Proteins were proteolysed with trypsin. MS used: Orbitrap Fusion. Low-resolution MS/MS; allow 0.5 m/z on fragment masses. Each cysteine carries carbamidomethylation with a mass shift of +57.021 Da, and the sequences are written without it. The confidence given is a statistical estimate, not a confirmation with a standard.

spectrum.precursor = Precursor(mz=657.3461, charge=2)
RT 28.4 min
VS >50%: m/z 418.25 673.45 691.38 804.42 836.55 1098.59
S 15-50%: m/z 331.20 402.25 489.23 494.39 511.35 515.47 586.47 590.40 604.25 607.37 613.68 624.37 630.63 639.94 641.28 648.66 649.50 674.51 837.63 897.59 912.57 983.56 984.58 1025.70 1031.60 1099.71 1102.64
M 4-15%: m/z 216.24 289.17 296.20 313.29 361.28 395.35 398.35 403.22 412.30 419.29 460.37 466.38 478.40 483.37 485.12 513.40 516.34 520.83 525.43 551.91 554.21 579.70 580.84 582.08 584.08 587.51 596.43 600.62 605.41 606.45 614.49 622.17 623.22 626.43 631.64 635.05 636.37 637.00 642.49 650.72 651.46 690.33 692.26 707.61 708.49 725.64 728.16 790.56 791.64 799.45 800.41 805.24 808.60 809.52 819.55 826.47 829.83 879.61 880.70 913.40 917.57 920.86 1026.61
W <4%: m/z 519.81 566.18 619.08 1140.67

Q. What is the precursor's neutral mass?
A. 1312.678 Da. Working: subtract the proton mass 1.00728 from the m/z, then multiply by 2.

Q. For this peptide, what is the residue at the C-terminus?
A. The residue is arginine (R).

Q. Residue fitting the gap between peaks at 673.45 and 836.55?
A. For a gap of 163.10, the match is tyrosine (Y), with residue mass 163.06.

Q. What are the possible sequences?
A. SKDFYSAILNR
Match confidence: 99%
Other possibilities: nothing close

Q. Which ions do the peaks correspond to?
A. {"289.17": "y2", "402.25": "y3", "515.47": "y4", "586.47": "y5", "673.45": "y6", "836.55": "y7", "983.56": "y8", "1098.59": "y9", "216.24": "b2", "331.20": "b3", "478.40": "b4", "641.28": "b5", "799.45": "b7", "912.57": "b8", "1025.70": "b9", "819.55": "y7-NH3", "313.29": "b3-H2O", "460.37": "b4-H2O", "623.22": "b5-H2O", "624.37": "b5-NH3", "648.66": "precursor-H2O 2+", "403.22": "y3 isotope", "516.34": "y4 isotope", "587.51": "y5 isotope", "674.51": "y6 isotope", "800.41": "b7 isotope", "837.63": "y7 isotope", "913.40": "b8 isotope", "984.58": "y8 isotope", "1026.61": "b9 isotope", "1099.71": "y9 isotope"}

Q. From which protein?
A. Nitroreductase (B2M23_12485, A0AAC9W3Q5), residues 2 to 12; the same sequence is also encoded elsewhere (other genes: 1).

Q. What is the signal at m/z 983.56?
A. The peak at m/z 983.56 belongs to y8, i.e. the last 8 residues (FYSAILNR), charge 1+.

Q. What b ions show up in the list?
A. b2, b3, b4, b5, b7, b8 and b9.

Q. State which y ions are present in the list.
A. y2, y3, y4, y5, y6, y7, y8 and y9.